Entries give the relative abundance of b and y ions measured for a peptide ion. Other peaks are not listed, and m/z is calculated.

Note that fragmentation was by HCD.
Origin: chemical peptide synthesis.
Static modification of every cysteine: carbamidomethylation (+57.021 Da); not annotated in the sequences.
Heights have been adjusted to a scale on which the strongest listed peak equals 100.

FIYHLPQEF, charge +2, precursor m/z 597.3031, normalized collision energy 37
166.086;100.00 <y1>
261.160;18.99 <b2>
295.129;2.00 <y2>
386.213;4.00 <b6++>
423.187;1.00 <y3>
450.242;1.00 <b7++>
520.240;23.00 <y4>
561.282;75.00 <b4>
633.324;4.00 <y5>
674.366;68.99 <b5>
770.383;1.00 <y6>
771.419;6.00 <b6>
899.477;8.00 <b7>
933.446;2.00 <y7>

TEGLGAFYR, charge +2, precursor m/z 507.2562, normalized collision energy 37
175.119;25.00 <y1>
231.098;56.98 <b2>
288.119;46.00 <b3>
338.182;9.00 <y2>
485.251;14.00 <y3>
556.288;12.00 <y4>
613.309;79.00 <y5>
726.393;14.00 <y6>
783.415;100.00 <y7>
912.457;6.00 <y8>

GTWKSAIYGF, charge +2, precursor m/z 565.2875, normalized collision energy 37
159.076;6.00 <b2>
166.086;100.00 <y1>
223.108;60.01 <y2>
345.156;2.00 <b3>
386.171;7.00 <y3>
473.251;5.00 <b4>
560.283;5.00 <b5>
631.320;18.01 <b6>
744.404;14.00 <b7>
785.419;3.00 <y7>
907.467;2.00 <b8>
971.499;1.00 <y8>

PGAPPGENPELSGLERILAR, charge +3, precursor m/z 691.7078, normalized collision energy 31
155.081;22.58 <b2>
175.119;6.45 <y1>
226.119;35.47 <b3>
323.171;16.12 <b4>
564.348;6.45 <y10++>
677.396;12.90 <y12++>
734.418;12.90 <y13++>
798.939;3.23 <y14++>
827.450;12.90 <y15++>
875.976;100.00 <y16++>
924.502;70.94 <y17++>
960.021;6.45 <y18++>
988.532;29.04 <y19++>

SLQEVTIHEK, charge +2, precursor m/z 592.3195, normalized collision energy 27
147.113;6.38 <y1>
201.123;43.63 <b2>
276.155;12.77 <y2>
329.182;23.40 <b3>
363.711;1.06 <y6++>
413.214;37.23 <y3>
458.225;27.66 <b4>
492.261;67.04 <y8++>
526.298;17.02 <y4>
548.803;15.95 <y9++>
557.293;7.45 <b5>
627.346;68.07 <y5>
658.341;4.25 <b6>
726.414;58.50 <y6>
855.457;100.00 <y7>
908.484;6.38 <b8>
983.516;73.39 <y8>
1037.526;5.32 <b9>

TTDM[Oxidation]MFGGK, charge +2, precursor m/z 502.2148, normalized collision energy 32
147.113;18.99 <y1>
203.103;47.00 <b2>
204.134;16.00 <y2>
261.156;60.01 <y3>
318.130;8.00 <b3>
343.654;4.00 <y6++>
401.167;7.00 <y7++>
408.224;50.98 <y4>
451.691;15.00 <y8++>
465.165;4.00 <b4>
539.265;49.00 <y5>
686.300;36.01 <y6>
801.327;100.00 <y7>
902.375;22.00 <y8>

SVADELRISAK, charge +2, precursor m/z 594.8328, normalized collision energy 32
147.113;14.00 <y1>
187.108;54.98 <b2>
218.150;9.00 <y2>
258.145;7.00 <b3>
305.182;7.00 <y3>
373.172;4.00 <b4>
386.203;1.00 <b7++>
408.751;7.00 <y7++>
418.266;3.00 <y4>
466.264;5.00 <y8++>
501.783;43.99 <y9++>
502.214;1.00 <b5>
551.317;11.00 <y10++>
574.367;7.00 <y5>
687.451;15.00 <y6>
771.400;7.00 <b7>
816.494;18.99 <y7>
884.484;4.00 <b8>
931.521;30.00 <y8>
971.516;8.00 <b9>
1002.558;100.00 <y9>
1042.553;12.00 <b10>